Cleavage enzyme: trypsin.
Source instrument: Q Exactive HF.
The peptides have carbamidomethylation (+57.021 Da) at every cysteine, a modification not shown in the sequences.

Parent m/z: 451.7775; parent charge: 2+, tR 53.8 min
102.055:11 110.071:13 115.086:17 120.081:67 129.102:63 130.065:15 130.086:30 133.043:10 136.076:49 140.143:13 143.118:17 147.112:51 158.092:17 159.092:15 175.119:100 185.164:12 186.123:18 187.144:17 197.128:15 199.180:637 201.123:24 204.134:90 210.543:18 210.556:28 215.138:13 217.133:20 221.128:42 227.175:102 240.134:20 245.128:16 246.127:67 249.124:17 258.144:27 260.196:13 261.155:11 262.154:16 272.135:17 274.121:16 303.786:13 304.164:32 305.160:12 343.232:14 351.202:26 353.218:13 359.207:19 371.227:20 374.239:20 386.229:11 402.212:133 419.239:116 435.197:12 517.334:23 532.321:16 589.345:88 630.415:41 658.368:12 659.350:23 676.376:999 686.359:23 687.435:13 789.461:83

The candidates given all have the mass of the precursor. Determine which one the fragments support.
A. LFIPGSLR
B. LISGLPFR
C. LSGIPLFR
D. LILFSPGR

Best fit: B
The b and y ions that match come to 4 for A, 8 for B, 6 for C and 4 for D.

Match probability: 99%
Peak annotations:
y6: 676.376
a2: 199.180
y3-NH3: 402.212
y3: 419.239
b2: 227.175
y1: 175.119
y5: 589.345
y7: 789.461
Imm-F: 120.081
int ISG: 258.144
int IS: 201.123
y6-NH3: 659.350
b4: 371.227
int ISG-H2O: 240.134
int PF-CO: 217.133
y1-NH3: 158.092
y4: 532.321
int PF: 245.128
a4: 343.232
b4-H2O: 353.218
y2-NH3: 305.160
y6-H2O: 658.368
y7-H2O++: 386.229